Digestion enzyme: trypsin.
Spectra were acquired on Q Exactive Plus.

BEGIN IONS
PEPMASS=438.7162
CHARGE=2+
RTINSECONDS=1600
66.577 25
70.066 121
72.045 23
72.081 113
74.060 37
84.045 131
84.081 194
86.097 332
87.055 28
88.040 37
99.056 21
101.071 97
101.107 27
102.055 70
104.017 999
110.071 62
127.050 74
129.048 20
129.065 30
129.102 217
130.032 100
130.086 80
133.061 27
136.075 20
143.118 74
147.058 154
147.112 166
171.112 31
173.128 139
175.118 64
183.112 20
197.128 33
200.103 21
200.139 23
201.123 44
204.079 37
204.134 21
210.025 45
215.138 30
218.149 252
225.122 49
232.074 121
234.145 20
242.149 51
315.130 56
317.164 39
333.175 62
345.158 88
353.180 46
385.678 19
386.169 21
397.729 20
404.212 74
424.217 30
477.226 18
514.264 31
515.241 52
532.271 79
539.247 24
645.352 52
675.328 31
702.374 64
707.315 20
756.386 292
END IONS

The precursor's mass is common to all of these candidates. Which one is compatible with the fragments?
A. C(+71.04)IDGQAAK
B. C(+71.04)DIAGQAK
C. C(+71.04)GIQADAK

Option C, C(+71.04)GIQADAK. Looking at matched b and y ions, we get 3 for A, 3 for B and 9 for C.

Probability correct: 0.90
Peak assignments:
* 86.097 = L/I immonium
* 218.149 = y2
* 129.102 = y1-H2O
* 84.081 = K-NH3 immonium
* 147.112 = y1
* 147.058 = a1
* 84.045 = Q-NH3 immonium
* 232.074 = b2
* 101.071 = Q immonium
* 345.158 = b3
* 130.086 = y1-NH3
* 532.271 = y5
* 404.212 = y4
* 702.374 = y7
* 333.175 = y3
* 315.130 = internal QAD
* 515.241 = y5-NH3
* 645.352 = y6
* 201.123 = y2-NH3
* 317.164 = a3
* 88.040 = D immonium
* 204.079 = a2
* 514.264 = y5-H2O
* 101.107 = K immonium
* 200.139 = y2-H2O
* 386.169 = internal QADA